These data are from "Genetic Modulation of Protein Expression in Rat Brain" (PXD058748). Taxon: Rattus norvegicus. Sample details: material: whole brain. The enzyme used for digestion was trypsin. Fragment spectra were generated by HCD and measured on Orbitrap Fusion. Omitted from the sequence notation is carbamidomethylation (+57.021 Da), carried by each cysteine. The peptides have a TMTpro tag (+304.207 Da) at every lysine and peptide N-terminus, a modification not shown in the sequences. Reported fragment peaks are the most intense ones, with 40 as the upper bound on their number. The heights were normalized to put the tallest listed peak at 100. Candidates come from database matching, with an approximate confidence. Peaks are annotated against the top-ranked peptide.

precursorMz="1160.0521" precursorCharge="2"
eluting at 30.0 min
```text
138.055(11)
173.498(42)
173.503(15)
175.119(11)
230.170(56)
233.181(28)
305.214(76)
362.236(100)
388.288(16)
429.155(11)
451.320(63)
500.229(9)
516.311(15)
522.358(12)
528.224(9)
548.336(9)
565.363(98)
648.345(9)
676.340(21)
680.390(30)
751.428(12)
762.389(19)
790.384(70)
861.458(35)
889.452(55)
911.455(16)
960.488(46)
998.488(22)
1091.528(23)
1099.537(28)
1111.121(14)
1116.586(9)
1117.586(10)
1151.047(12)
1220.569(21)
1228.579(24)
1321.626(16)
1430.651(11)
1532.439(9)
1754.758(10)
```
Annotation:
- y1 +K, 451.32
- y2 +N, 565.36
- y3 +D, 680.39
- y4 +A, 751.43
- y5 +C, 911.46
- y6 +S, 998.49
- y7 +T, 1099.54
- y8 +E, 1228.58
- y10 +AM, 1430.65
- b1 +G, 362.24
- b3 +PG, 516.31
- b4 +C, 676.34
- b5 +N, 790.38
- b6 +V, 889.45
- b7 +A, 960.49
- b8 +M, 1091.53
- b9 +E, 1220.57
- b10 +T, 1321.63
- b14, 1754.76
- y2-NH3, 548.34
- a4, 648.35
- a5, 762.39
- a6, 861.46
- parent-H2O²⁺, 1151.05
- int. PGCN, 429.16
- int. PGCNV, 528.22
- whole tag, 305.21
Plausible peptides:
1. GPGCNVAMETSCADNK [0.99]
Calculated monoisotopic mass: 2318.0950 Da
Explained intensity: 78%
Cleavages seen: 14 of 15
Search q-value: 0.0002
Neutral mass: 2318.090 Da
Order not fixed by the main ion series: P2-G3